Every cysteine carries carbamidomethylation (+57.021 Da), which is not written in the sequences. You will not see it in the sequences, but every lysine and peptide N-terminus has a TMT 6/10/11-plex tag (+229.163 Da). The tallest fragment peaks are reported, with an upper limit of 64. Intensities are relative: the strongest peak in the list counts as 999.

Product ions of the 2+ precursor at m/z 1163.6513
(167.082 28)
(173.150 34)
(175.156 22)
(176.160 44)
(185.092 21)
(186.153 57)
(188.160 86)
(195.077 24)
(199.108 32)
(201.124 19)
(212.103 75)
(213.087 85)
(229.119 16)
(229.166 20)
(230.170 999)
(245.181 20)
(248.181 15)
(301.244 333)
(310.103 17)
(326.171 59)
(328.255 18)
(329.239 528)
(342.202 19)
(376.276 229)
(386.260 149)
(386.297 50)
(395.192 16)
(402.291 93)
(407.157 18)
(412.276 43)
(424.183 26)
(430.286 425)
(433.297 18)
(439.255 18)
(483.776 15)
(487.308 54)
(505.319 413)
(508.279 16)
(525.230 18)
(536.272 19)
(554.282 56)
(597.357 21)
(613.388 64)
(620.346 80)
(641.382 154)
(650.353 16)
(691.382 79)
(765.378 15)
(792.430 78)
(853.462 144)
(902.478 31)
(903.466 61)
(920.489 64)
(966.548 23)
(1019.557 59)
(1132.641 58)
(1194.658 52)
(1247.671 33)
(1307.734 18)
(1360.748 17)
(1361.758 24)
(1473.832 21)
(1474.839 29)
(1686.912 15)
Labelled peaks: 376.28 [y1 +K] | 505.32 [y2 +E] | 620.35 [y3 +D] | 691.38 [y4 +A] | 792.43 [y5 +T] | 920.49 [y6 +Q] | 1019.56 [y7 +V] | 1132.64 [y8 +L] | 1247.67 [y9 +D] | 1360.75 [y10 +L] | 1473.83 [y11 +L] | 329.24 [b1 +V] | 430.29 [b2 +T] | 641.38 [b4 +PN] | 853.46 [b6 +PD] | 966.55 [b7 +L] | 1194.66 [b9 +LD] | 1307.73 [b10 +L] | 487.31 [y2-H2O] | 902.48 [y6-H2O] | 903.47 [y6-NH3] | 412.28 [b2-H2O] | 301.24 [a1] | 402.29 [a2] | 613.39 [a4] | 185.09 [internal-PD-CO] | 199.11 [internal-TP] | 201.12 [internal-DL-CO] | 212.10 [internal-PN] | 213.09 [internal-PD] | 229.12 [internal-DL] | 326.17 [internal-PDL] | 342.20 [internal-DLL] | 424.18 [internal-PNPD] | 439.26 [internal-PDLL] | 554.28 [internal-PDLLD] | 650.35 [internal-PNPDLL] | 230.17 [cleaved tag] | 1361.76 [y10 isotope] | 1474.84 [y11 isotope]
Call: VTPNPDLLDLVQTADEK
Est. probability: 0.99
Chemical formula: C97[13C]8H174N22[15N]2O34
Calculated monoisotopic mass: 2325.2833 Da
Precursor mass error: +2.0 ppm
Cleavages seen: 14 of 16
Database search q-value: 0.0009
Source protein: Synaptopodin (Synpo, Q8CC35)
Protein positions: 620-636

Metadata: The sample was sourced from Mus musculus. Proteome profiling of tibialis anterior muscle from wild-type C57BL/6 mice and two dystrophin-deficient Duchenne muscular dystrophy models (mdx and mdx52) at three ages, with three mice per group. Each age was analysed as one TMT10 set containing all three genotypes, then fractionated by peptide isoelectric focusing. Experimental condition: strain: C57BL/6 background; material: tibialis anterior muscle; health: mixed: healthy and Duchenne muscular dystrophy models; time: 80 weeks of age; multiplexed genotypes: wild type, mdx, mdx52 (3 mice each); fraction: IEF fraction 12. Proteins were digested with trypsin. Tandem mass spectra were obtained on Q Exactive by means of HCD fragmentation.